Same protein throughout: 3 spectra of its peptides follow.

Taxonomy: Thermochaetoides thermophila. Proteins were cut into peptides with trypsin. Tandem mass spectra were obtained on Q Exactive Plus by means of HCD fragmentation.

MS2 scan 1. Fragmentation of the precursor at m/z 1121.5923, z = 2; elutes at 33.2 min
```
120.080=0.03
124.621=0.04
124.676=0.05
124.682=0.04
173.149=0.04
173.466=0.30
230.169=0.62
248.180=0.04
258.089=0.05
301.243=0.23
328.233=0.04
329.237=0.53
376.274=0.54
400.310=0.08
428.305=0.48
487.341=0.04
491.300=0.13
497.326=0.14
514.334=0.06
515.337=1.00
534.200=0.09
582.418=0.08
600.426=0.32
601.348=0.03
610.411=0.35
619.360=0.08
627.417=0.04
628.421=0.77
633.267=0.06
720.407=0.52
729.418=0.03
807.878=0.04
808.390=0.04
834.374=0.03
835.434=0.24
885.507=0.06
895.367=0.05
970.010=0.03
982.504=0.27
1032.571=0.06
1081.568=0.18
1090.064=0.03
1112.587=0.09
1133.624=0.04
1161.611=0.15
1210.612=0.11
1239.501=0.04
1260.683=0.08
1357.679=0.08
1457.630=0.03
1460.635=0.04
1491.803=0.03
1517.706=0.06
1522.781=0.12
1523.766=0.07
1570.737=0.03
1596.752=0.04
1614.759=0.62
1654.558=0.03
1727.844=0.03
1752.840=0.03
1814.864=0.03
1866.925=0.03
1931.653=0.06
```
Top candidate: (+229.16)-VVSLPC(+57.02)FEVFDTQDK(+229.16)
Confidence: 0.99
Other possibilities: -
Identified fragments: b3 at 515.337, b4 at 628.421, y11 at 1614.759, intact tag at 230.169, y1 at 376.274, b1 at 329.237, y4 at 720.407, b2 at 428.305, b4-H2O at 610.411, a4 at 600.426, y6 at 982.504, y5 at 835.434, a1 at 301.243, y7 at 1081.568, b8 at 1161.611, b3-H2O at 497.326, y2 at 491.300, b11 at 1522.781, y8 at 1210.612, internal-PC(+57.02)FE at 534.200, precursor-H2O 2+ at 1112.587, y3 at 619.360, b9 at 1260.683, a2 at 400.310, y9 at 1357.679, y10 at 1517.706, b6 at 885.507, internal-PC(+57.02)FEV at 633.267, b7 at 1032.571, internal-PC(+57.02) at 258.089, y11-H2O at 1596.752, a3 at 487.341, y11 2+ at 807.878, a8 at 1133.624, y12 at 1727.844, y13 at 1814.864, immonium F at 120.080, y3-H2O at 601.348

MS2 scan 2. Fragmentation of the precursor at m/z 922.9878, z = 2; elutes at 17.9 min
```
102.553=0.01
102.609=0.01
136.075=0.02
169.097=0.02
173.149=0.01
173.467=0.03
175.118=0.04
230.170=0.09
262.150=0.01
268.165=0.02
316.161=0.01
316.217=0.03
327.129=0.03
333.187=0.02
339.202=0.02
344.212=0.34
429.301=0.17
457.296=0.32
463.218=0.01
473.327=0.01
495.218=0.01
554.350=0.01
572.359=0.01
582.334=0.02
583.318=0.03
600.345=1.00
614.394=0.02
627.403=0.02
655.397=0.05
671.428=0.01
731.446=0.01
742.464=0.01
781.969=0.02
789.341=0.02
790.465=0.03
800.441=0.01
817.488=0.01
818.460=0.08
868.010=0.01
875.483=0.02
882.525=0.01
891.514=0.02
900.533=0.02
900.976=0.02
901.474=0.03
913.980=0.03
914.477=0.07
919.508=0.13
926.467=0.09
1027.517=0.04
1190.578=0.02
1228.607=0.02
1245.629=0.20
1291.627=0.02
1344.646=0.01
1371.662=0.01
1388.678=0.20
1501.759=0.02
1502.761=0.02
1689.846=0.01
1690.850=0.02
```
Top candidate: (+229.16)-NLPTYTPNDPAVASR
Confidence: 0.99
Other possibilities: -
Identified fragments: y6 at 600.345, b1 at 344.212, b2 at 457.296, y13 at 1388.678, b9 at 1245.629, a2 at 429.301, b6 at 919.508, intact tag at 230.170, y9 at 926.467, b5 at 818.460, precursor-NH3 2+ at 914.477, b4 at 655.397, y1 at 175.118, y10 at 1027.517, a1 at 316.217, internal-PND at 327.129, a5 at 790.465, y6-NH3 at 583.318, precursor-H2O 2+ at 913.980, b9-NH3 at 1228.607, a6 at 891.514, internal-PAV at 268.165, y11 at 1190.578, y6-H2O at 582.334, y12 at 1291.627, y14 M+1 at 1502.761, internal-PA at 169.097, immonium Y at 136.075, y14 at 1501.759, y3 at 333.187, a4 at 627.403, internal-PAVA at 339.202, b3 at 554.350, internal-PNDPA at 495.218, y3-NH3 at 316.161, internal-PTYT at 463.218, y13-NH3 at 1371.662, y2 at 262.150

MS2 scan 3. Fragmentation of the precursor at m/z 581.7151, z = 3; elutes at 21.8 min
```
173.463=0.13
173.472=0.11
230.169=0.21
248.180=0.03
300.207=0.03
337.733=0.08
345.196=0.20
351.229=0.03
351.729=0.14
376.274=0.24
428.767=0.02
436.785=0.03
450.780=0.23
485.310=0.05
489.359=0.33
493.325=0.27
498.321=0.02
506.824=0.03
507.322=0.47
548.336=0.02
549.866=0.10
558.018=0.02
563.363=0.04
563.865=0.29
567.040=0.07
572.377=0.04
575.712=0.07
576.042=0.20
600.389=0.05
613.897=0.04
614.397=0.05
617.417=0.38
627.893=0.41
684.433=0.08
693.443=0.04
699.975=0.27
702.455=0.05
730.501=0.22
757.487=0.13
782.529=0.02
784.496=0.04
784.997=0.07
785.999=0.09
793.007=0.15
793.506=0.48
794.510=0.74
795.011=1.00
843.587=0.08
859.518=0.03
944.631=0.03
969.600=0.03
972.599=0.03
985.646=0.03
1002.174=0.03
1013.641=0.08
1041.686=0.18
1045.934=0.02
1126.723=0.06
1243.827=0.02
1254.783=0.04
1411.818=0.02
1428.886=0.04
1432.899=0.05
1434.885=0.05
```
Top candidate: (+229.16)-DK(+229.16)PTLIQLK(+229.16)
Confidence: 0.99
Other possibilities: -
Identified fragments: b5 2+ at 507.322, b7 2+ at 627.893, y3 at 617.417, y2 at 489.359, b6 2+ at 563.865, y8 2+ at 699.975, y1 at 376.274, b4 2+ at 450.780, y4 at 730.501, intact tag at 230.169, precursor-NH3 3+ at 576.042, b1 at 345.196, y7 at 1041.686, b2 2+ at 351.729, b5 at 1013.641, y5 at 843.587, b8 2+ at 684.433, precursor-H2O 3+ at 575.712, b6 at 1126.723, b2 at 702.455, y3-NH3 at 600.389, b7 at 1254.783, y6 at 944.631, a5 at 985.646, b5-H2O 2+ at 498.321

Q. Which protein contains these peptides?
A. Transketolase (CTHT_0066780, G0SGL7, Chaetomium thermophilum).

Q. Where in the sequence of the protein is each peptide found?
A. DKPTLIQLK (240-248), NLPTYTPNDPAVASR (345-359), VVSLPCFEVFDTQDK (585-599).

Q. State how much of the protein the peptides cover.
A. Sequence coverage: 39/686 residues, 6%.